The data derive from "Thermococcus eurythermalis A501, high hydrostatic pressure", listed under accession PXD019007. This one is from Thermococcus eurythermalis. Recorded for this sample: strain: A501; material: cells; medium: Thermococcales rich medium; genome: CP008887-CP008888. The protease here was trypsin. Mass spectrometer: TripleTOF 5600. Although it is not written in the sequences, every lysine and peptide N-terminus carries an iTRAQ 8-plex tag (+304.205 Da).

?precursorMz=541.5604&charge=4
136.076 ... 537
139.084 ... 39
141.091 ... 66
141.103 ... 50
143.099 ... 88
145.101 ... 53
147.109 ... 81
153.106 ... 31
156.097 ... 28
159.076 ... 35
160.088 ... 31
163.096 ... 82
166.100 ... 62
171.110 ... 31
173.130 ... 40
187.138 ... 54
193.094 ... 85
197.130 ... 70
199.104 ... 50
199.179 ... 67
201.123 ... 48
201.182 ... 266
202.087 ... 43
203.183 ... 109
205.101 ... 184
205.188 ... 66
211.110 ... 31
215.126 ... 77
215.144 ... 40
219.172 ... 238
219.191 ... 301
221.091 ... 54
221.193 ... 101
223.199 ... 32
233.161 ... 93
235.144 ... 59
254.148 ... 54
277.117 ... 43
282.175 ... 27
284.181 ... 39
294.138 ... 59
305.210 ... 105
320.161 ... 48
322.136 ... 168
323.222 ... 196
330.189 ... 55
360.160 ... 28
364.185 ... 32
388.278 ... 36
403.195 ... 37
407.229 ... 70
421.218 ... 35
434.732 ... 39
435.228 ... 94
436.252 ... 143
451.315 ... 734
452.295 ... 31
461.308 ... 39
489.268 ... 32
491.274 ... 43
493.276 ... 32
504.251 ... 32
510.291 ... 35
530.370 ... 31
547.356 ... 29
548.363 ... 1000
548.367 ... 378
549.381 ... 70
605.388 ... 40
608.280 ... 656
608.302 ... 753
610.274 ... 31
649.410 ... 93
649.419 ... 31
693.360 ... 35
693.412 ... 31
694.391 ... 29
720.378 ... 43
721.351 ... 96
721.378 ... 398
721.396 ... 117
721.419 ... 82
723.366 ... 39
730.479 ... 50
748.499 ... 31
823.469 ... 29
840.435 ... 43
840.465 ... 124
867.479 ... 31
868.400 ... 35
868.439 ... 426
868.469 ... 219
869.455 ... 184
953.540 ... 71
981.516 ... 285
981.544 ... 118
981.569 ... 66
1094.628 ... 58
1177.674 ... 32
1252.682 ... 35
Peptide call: MGDLFLITGYVTPK
Estimated confidence: high, 99%
Intensity explained: 35%; Cleavages seen: 12 of 13; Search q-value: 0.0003; Stretches of unproven order: T8-G9
Annotation: b3 (608.30); y1 (451.32); imm. Y (136.08); b5 (868.44); b4 (721.38); y2 (548.37); b1 (436.25); b6 (981.54); cleaved tag (305.21); a6 (953.54); b7 (1094.63); y4-H2O (730.48); internal GYV (320.16); b9 (1252.68); b2 (493.28); internal DLFL (489.27); b8-H2O (1177.67); internal YVT (364.19); y4 (748.50); y3 (649.42)